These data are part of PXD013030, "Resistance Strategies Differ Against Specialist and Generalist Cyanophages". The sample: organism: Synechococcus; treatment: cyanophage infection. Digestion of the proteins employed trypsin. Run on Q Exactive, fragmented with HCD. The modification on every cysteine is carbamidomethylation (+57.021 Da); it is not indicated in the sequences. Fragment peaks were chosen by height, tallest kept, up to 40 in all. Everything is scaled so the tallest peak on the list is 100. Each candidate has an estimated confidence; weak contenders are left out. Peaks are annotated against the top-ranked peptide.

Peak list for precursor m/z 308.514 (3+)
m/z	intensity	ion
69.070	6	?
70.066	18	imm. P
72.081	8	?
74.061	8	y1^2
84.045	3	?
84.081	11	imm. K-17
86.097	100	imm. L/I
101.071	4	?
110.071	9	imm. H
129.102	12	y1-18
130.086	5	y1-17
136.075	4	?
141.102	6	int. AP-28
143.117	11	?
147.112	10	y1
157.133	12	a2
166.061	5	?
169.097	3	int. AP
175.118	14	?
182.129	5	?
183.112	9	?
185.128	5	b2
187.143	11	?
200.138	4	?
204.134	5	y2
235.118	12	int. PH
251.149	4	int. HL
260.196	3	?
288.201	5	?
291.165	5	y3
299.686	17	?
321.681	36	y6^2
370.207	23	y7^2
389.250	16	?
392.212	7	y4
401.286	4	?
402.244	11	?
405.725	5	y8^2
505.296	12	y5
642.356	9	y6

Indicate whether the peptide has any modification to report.
Modifications to report: none.

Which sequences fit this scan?
IAPHLTSGK (0.99)

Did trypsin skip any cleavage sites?
No site was missed.